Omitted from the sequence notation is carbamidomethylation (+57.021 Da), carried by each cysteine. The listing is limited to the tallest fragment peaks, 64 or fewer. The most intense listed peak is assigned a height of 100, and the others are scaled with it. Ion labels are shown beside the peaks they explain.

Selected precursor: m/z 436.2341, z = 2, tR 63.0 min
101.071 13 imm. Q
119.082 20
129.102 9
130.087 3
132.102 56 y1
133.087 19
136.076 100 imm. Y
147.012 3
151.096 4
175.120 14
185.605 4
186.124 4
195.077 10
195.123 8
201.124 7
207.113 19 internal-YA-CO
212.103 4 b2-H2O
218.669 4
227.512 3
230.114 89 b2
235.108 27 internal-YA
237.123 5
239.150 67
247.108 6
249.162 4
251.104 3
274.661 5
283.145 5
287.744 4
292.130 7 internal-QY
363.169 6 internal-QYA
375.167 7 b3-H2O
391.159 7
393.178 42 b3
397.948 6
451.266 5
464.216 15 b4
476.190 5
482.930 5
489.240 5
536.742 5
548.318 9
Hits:
  TQYAYLL (85%)
  something unlisted (15%)
PTMs: none; Theoretical neutral mass: 870.4487 Da; Precursor error: +5.6 ppm; Explained intensity: 60%; Observed mass: 870.454 Da; Residues whose order the peaks leave open: T1-Q2, Y5-L6

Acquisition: Experimental condition: organism: Treponema sp. T19; material: cell pellet. The digestion used trypsin. For these measurements the instrument was Q Exactive.